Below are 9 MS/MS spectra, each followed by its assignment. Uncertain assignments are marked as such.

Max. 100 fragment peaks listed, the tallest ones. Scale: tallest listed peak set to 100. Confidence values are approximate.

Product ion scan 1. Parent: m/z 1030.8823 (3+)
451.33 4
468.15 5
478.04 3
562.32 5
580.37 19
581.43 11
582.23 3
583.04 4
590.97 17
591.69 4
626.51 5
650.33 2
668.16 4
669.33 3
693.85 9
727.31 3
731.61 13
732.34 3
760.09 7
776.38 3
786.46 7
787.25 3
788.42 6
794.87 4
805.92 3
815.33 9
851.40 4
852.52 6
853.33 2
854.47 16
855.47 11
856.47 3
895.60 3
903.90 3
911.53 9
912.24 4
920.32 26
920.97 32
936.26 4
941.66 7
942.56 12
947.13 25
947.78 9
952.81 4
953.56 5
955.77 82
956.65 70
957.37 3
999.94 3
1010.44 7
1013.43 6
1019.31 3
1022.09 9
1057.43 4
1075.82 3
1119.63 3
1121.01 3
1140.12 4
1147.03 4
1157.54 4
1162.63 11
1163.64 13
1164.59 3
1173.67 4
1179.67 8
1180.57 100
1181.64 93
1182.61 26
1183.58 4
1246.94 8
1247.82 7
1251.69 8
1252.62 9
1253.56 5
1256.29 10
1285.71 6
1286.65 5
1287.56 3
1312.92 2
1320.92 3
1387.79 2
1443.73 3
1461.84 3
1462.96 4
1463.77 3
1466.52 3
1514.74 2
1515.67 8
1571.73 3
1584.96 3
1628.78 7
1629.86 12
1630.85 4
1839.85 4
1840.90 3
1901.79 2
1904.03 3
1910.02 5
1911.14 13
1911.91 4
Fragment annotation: {"y8": 1180.57, "y8 M+1": 1181.64, "b16²⁺": 955.77, "b15²⁺": 920.97, "b16-H2O²⁺": 947.13, "y2": 580.37, "y8²⁺": 590.97, "b5": 854.47, "y11²⁺": 731.61, "b16": 1911.14, "y8-NH3": 1163.64, "b13": 1629.86, "b5 M+1": 855.47, "y8-H2O": 1162.63, "b15-H2O²⁺": 911.53, "b13²⁺": 815.33, "y22-H2O²⁺ or b22-H2O²⁺": 1246.94, "b11": 1515.67, "y9": 1251.69, "b6": 941.66, "y12²⁺": 760.09, "y14²⁺": 852.52, "y1": 451.33, "b13 M+1": 1630.85, "b8": 1157.54, "y6": 952.81, "b15": 1839.85, "y18²⁺": 1075.82, "b15 M+1": 1840.90, "y8-NH3 M+1": 1164.59, "y11": 1461.84, "b10": 1387.79}
Leading candidate: (+304.21)-YLSSVSSQ(+0.98)ETQGGPLAPMTGTIEK(+304.21)
Probability: 55%
Competing matches: (+304.21)-YLSSVSSQETQGGPLAPMTGTIEK(+304.21) picked at isotope +1 (40%)
A deamidated peptide is hard to tell from a heavier isotope of the unmodified one.
Protein: Methylcrotonoyl-CoA carboxylase subunit alpha, mitochondrial (MCCC1, Q96RQ3)

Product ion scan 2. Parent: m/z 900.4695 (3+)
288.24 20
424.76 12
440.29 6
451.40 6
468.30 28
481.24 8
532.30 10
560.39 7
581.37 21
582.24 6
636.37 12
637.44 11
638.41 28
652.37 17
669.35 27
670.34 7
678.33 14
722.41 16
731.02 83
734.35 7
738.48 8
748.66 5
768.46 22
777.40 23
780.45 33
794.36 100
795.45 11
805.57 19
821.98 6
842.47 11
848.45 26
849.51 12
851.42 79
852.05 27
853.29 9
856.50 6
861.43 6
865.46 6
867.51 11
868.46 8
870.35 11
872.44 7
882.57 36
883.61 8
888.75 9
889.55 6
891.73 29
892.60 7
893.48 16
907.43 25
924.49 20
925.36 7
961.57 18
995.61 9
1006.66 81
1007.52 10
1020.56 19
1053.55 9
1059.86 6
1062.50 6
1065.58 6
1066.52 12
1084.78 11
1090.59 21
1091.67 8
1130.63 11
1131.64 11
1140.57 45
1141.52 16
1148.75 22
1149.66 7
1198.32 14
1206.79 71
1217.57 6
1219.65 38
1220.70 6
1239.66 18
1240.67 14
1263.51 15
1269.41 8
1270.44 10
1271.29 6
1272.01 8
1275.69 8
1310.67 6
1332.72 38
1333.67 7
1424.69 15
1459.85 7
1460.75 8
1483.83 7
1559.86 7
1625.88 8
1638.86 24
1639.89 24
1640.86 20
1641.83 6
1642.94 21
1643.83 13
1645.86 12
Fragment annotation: {"b12²⁺": 731.02, "b21²⁺": 1206.79, "y10": 1140.57, "b13²⁺": 780.45, "y5": 669.35, "b6": 848.45, "y8-NH3": 907.43, "b5": 777.40, "y6": 768.46, "b8": 1090.59, "y8": 924.49, "y2": 288.24, "y15²⁺": 805.57, "b7": 961.57, "y11": 1239.66, "y10 M+1": 1141.52, "y13": 1424.69, "b22²⁺": 1263.51, "y11 M+1": 1240.67, "b4": 678.33, "y20-H2O²⁺": 1066.52, "b6 M+1": 849.51, "y16²⁺": 870.35, "b19²⁺": 1084.78, "y7": 867.51, "y4": 532.30, "y9": 1053.55, "b15²⁺": 888.75, "b12": 1460.75, "b10": 1275.69, "b8 M+1": 1091.67, "y7 M+1": 868.46, "b13": 1559.86, "y5 M+1": 670.34, "y8 M+1": 925.36, "y12": 1310.67, "y14²⁺": 748.66}
Leading candidate: (+304.21)-ASSQVALENANAVSEGVVHEDLR
Probability: 99%
Modifications: a TMTpro tag on the N-terminus
Monoisotopic mass: 2698.3847 Da
Bond coverage: 18 of 22
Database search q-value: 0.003
Protein: Nucleolar protein 56 (NOP56, O00567)
Cleavage: one end was not made by the enzyme

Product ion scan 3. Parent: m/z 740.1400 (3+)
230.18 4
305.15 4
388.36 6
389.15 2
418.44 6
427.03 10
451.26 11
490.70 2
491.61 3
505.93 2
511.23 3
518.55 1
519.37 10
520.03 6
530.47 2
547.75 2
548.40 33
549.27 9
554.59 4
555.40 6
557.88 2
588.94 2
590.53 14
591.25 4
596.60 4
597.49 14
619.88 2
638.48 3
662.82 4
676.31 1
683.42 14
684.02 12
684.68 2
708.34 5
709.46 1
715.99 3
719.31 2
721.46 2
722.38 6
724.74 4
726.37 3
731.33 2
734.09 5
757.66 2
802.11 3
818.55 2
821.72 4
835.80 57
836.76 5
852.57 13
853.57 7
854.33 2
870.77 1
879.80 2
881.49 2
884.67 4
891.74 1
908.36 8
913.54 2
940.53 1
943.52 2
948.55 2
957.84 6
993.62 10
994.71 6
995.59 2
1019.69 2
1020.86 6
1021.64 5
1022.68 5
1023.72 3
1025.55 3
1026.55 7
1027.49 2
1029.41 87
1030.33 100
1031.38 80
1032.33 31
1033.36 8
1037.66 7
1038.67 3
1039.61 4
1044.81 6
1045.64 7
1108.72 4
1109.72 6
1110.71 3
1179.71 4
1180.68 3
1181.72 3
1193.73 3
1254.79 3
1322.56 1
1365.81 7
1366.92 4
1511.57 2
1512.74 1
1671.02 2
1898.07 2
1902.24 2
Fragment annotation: {"b8²⁺": 835.80, "y2": 548.40, "y6²⁺": 590.53, "y8²⁺": 683.42, "b2": 852.57, "y1": 451.26, "b2²⁺ or y7³⁺": 427.03, "y4²⁺": 519.37, "y2 M+1": 549.27, "y8": 1365.81, "y4": 1037.66, "b2 M+1": 853.57, "b5": 1109.72, "y6": 1179.71, "y8 M+1": 1366.92, "y5": 1108.72, "b5 M+1": 1110.71, "y4-H2O": 1019.69}
Leading candidate: (+304.21)-K(+304.21)DSVAAGK(+304.21)PK(+304.21) picked at isotope +1
Probability: 99%
Modifications: a TMTpro tag on the N-terminus, a TMTpro tag on K1, a TMTpro tag on K8 and a TMTpro tag on K10
Monoisotopic mass: 2216.3999 Da
Bond coverage: 6 of 9
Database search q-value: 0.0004
Protein: Microtubule-associated protein 1B (MAP1B, P46821)

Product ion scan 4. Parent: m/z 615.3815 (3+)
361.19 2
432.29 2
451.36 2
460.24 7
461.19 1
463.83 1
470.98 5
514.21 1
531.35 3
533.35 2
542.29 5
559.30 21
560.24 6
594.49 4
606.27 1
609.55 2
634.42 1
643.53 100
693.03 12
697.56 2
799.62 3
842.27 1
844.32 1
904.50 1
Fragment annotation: {"y6²⁺": 643.53, "b5": 559.30, "y7²⁺": 693.03, "b4": 460.24, "b5 M+1": 560.24, "y3²⁺": 470.98, "b5-NH3": 542.29, "y9²⁺": 799.62, "precursor-H2O³⁺": 609.55, "b3": 361.19, "y1": 451.36, "b4 M+1": 461.19, "b8": 904.50}
Leading candidate: FVNVVPTFGK(+304.21)K(+304.21)
Probability: 99%
Modifications: a TMTpro tag on K10 and a TMTpro tag on K11
Monoisotopic mass: 1843.1217 Da
Bond coverage: 6 of 10
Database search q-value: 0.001
Protein: Ubiquitin-like FUBI-ribosomal protein eS30 fusion protein (FAU, P62861)

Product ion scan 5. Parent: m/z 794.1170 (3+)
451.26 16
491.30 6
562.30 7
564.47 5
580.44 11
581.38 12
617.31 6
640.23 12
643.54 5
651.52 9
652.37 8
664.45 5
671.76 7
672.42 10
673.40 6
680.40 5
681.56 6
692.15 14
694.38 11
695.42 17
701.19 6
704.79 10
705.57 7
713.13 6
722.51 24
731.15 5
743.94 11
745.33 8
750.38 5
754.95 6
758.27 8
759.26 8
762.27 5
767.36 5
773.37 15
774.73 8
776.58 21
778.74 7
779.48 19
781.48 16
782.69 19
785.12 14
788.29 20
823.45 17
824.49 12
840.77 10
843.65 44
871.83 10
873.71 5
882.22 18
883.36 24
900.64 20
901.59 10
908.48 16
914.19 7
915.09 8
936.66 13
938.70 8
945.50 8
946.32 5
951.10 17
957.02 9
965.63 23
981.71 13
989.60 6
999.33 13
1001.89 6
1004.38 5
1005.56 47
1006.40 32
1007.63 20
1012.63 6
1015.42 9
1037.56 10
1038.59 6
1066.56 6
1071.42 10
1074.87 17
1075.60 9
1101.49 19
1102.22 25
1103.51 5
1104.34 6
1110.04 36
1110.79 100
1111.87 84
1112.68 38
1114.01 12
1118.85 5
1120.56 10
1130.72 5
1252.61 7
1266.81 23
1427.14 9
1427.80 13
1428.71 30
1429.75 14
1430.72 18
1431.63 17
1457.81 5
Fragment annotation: {"b4-NH3": 1110.79, "b4-NH3 M+1": 1111.87, "b9²⁺": 843.65, "b7²⁺": 722.51, "b10²⁺": 900.64, "y4": 823.45, "y1": 451.26, "y5": 936.66, "y3": 694.38, "y2": 580.44, "y6": 1037.56, "y8": 1252.61, "y2-H2O": 562.30, "y6 M+1": 1038.59, "b4²⁺": 564.47}
Leading candidate: (+304.21)-NK(+304.21)EFSQTLENEK(+304.21) picked at isotope +1
Probability: 90%
Competing matches: (+304.21)-N(+0.98)K(+304.21)EFSQTLENEK(+304.21) (5%)
A deamidated peptide is hard to tell from a heavier isotope of the unmodified one.
Modifications: a TMTpro tag on the N-terminus, a TMTpro tag on K2 and a TMTpro tag on K12
Monoisotopic mass: 2378.3263 Da
Bond coverage: 7 of 11
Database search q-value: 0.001
Protein: Golgin subfamily B member 1 (GOLGB1, Q14789)

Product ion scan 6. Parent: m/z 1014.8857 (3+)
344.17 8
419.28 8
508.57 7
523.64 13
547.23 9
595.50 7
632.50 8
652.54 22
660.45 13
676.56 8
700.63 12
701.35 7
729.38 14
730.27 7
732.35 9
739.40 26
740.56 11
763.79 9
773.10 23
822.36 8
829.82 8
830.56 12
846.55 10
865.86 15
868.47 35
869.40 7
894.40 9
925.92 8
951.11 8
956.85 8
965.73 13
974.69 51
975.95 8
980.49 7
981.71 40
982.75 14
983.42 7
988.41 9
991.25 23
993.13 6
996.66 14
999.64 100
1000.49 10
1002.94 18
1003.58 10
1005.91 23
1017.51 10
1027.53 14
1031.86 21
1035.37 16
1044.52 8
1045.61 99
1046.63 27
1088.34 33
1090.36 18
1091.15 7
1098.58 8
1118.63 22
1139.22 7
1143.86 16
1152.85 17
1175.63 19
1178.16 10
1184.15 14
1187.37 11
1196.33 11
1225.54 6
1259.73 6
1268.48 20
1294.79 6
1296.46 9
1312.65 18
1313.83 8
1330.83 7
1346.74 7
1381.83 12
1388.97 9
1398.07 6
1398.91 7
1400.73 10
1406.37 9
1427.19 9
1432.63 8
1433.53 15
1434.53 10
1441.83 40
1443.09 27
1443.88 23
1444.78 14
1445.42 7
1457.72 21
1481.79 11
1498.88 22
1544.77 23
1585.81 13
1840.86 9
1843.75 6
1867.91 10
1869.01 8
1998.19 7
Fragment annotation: none
Leading candidate: none found

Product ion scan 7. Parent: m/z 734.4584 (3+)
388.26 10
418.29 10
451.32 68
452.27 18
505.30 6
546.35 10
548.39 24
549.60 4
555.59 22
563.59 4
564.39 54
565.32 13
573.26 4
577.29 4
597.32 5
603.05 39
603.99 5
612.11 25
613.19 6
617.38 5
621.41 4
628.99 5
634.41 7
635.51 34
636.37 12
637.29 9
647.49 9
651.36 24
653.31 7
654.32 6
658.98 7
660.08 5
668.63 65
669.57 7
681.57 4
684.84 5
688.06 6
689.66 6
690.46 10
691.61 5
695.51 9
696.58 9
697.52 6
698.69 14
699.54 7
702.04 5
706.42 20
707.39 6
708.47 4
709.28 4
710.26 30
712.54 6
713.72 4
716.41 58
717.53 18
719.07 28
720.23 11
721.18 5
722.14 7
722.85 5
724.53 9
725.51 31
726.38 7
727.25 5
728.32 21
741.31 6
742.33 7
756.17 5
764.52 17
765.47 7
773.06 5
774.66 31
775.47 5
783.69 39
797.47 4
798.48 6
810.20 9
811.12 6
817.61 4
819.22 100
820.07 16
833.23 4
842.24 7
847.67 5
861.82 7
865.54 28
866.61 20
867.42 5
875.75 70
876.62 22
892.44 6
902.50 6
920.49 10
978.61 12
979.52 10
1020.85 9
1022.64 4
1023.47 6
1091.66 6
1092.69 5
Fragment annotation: {"b13²⁺": 819.22, "b14²⁺": 875.75, "y1": 451.32, "b10²⁺": 668.63, "y2": 564.39, "b12²⁺": 783.69, "b9-H2O²⁺": 603.05, "y3": 635.51, "b12-H2O²⁺": 774.66, "y5": 865.54, "b11²⁺": 719.07, "b9²⁺": 612.11, "b8²⁺": 555.59, "precursor-H2O³⁺": 728.32, "y1 M+1": 452.27, "y4": 764.52, "y2 M+1": 565.32, "y6": 978.61, "y3 M+1": 636.37, "b1": 418.29, "b13-H2O²⁺": 810.20, "y4 M+1": 765.47, "b7": 1022.64}
Leading candidate: (+304.21)-LIGPLSHSILTEAIK(+304.21) picked at isotope +1
Probability: 99%
Modifications: a TMTpro tag on the N-terminus and a TMTpro tag on K15
Monoisotopic mass: 2199.3488 Da
Bond coverage: 9 of 14
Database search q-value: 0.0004
Protein: Ribonucleases P/MRP protein subunit POP1 (POP1, Q99575)

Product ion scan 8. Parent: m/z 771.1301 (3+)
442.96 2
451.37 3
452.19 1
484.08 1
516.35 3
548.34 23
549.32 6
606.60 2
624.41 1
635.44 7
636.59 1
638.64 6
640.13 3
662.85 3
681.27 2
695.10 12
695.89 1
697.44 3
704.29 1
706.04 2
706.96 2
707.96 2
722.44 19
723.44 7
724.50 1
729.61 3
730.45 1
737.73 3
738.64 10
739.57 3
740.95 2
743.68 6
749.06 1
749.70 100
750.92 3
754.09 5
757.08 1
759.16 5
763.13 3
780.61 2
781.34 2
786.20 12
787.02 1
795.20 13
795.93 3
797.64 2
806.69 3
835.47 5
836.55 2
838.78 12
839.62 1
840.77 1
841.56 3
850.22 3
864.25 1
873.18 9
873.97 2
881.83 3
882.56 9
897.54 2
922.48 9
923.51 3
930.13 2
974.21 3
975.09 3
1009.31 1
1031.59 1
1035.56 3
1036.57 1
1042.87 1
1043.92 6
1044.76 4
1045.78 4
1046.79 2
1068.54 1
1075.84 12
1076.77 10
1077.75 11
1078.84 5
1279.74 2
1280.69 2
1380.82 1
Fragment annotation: {"y2": 548.34, "y4": 722.44, "b8²⁺": 795.20, "b8-H2O²⁺": 786.20, "b9²⁺": 838.78, "b6²⁺": 695.10, "b7²⁺": 738.64, "y6": 922.48, "b10-H2O²⁺": 873.18, "y3": 635.44, "y4 M+1": 723.44, "y2 M+1": 549.32, "y5": 835.47, "y6 M+1": 923.51, "b3²⁺": 516.35, "y1": 451.37, "y7": 1035.56, "y5 M+1": 836.55, "y9": 1279.74, "y3 M+1": 636.59, "y7 M+1": 1036.57}
Leading candidate: (+304.21)-FK(+304.21)M(+15.99)PFLSISSPK(+304.21) picked at isotope +1
Probability: 99%
Modifications: a TMTpro tag on the N-terminus, a TMTpro tag on K2, oxidation on M3 and a TMTpro tag on K12
Monoisotopic mass: 2309.3639 Da
Bond coverage: 8 of 11
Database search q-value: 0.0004
Protein: Neuroblast differentiation-associated protein AHNAK (AHNAK, Q09666)

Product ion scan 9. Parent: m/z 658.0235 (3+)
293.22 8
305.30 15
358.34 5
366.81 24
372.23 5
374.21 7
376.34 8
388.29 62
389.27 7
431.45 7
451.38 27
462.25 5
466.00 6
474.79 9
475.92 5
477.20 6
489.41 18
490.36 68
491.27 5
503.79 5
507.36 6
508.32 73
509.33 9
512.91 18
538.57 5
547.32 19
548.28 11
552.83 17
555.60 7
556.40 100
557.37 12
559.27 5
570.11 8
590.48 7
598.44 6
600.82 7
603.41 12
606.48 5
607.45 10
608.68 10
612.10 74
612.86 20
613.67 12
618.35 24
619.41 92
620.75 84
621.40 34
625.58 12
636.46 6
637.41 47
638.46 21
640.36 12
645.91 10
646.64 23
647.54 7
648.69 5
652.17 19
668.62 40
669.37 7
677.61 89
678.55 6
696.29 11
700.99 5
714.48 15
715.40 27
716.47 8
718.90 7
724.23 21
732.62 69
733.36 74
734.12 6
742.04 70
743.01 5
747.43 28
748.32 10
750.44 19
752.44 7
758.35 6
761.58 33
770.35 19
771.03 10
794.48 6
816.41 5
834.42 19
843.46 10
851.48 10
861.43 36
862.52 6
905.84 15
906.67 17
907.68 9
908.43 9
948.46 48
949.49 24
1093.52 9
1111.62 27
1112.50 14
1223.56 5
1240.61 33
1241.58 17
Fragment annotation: {"b7²⁺": 556.40, "y3": 619.41, "b9²⁺": 677.61, "b8²⁺": 620.75, "b10²⁺": 733.36, "b8-H2O²⁺": 612.10, "y2": 508.32, "y2-H2O": 490.36, "b6": 948.46, "y5": 861.43, "b11²⁺": 761.58, "b8": 1240.61, "b4": 747.43, "y4-NH3": 715.40, "b7": 1111.62, "y1": 451.38, "b6 M+1": 949.49, "b3": 618.35, "y4²⁺": 366.81, "b5": 834.42, "precursor-H2O³⁺": 652.17, "b7-H2O²⁺": 547.32, "b2": 489.41, "y6²⁺": 512.91, "b8 M+1": 1241.58, "y4-H2O": 714.48, "b7 M+1": 1112.50, "b4 M+1": 748.32, "y5-H2O": 843.46, "b6²⁺": 474.79, "b7-H2O": 1093.52, "y2 M+1": 509.33, "y4-NH3 M+1": 716.47, "b1": 376.34, "a3": 590.48, "b11-H2O²⁺": 752.44, "y5²⁺": 431.45, "y5 M+1": 862.52, "y6-H2O²⁺": 503.79, "b5-H2O": 816.41, "y2-H2O M+1": 491.27, "b8-NH3": 1223.56}
Leading candidate: (+304.21)-ALEESNYELE(-18.01)GK(+304.21)
Probability: 60%
Competing matches: (+304.21)-ALEESNYE(-18.01)LEGK(+304.21) (15%)
Positional isomers that this scan does not fully resolve.

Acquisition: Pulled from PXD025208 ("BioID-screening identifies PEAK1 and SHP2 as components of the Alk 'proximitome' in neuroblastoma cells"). The sample was obtained from Homo sapiens. Sample details: strain: neuroblastoma cell line expressing inducible ALK-BirA*; material: cells; extract: streptavidin pull-down of biotinylated proteins. Protease: trypsin. Data were collected with CID fragmentation on Orbitrap Fusion Lumos. The fragment scans are low resolution (about ±0.5 m/z).